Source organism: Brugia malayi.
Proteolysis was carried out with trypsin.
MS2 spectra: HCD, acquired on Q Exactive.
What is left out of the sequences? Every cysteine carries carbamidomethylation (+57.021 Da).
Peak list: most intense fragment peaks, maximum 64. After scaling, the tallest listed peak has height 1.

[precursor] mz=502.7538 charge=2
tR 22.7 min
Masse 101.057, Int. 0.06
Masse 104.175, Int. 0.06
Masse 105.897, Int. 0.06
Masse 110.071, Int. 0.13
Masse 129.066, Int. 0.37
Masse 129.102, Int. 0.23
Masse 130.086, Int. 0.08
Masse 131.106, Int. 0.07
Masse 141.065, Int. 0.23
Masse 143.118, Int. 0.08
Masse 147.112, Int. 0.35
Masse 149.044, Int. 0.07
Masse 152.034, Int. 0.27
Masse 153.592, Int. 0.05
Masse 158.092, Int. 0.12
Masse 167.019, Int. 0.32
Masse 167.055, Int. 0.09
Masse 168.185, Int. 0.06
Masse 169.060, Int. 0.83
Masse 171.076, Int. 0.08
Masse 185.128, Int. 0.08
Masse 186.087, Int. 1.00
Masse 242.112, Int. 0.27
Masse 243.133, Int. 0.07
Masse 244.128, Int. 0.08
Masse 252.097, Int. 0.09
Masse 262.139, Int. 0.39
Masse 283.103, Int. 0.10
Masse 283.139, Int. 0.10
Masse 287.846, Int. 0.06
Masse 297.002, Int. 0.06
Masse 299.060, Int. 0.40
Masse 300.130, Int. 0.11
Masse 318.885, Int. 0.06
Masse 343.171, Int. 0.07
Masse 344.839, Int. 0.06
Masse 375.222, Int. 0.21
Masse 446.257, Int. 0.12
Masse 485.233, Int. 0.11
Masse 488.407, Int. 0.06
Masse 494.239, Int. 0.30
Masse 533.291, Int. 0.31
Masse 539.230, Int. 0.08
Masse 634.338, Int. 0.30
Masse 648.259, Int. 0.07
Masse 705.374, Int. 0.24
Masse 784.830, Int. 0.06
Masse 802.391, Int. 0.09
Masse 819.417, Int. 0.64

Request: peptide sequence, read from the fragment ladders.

Neutral mass 1003.493 Da (precursor m/z 502.7538, 2+).

The y-ion series, read from the C-terminus, with a start of 19.018 (water plus a proton):
y1 147.112: +128.094 = K
y2 262.139: +115.027 = D
y3 375.222: +113.083 = L/I
y4 446.257: +71.035 = A
y5 533.291: +87.034 = S
y6 634.338: +101.047 = T
y7 705.374: +71.036 = A
y8 819.417: +114.043 = N
From the final y ion to the full peptide (MH+): 185.08 = a gap consistent with A + N, or G + Q

b ladder, starting at 1.007 for a proton, read from the N-terminus:
b2 186.087: +185.080 = a gap consistent with A + N, or G + Q
b3 300.130: +114.043 = N

These steps get as far as [185.080]NATSALDK, leaving the gaps open. L stands for leucine or isoleucine, which have the same mass.

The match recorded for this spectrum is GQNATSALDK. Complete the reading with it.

GQ weighs 185.080, for the gap of 185.080.
Its calculated mass is 1003.493 Da, and the precursor gives 1003.493.

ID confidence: firm
Assigned peaks: y1-H2O at 129.102, y1-NH3 at 130.086, y1 at 147.112, a2 at 158.092, b2-NH3 at 169.060, int. AL at 185.128, b2 at 186.087, y2-H2O at 244.128, y2 at 262.139, b3-NH3 at 283.103, b3 at 300.130, y3 at 375.222, y4 at 446.257, p-NH3^2+ at 494.239, y5 at 533.291, y6 at 634.338, y7 at 705.374, y8-NH3 at 802.391, y8 at 819.417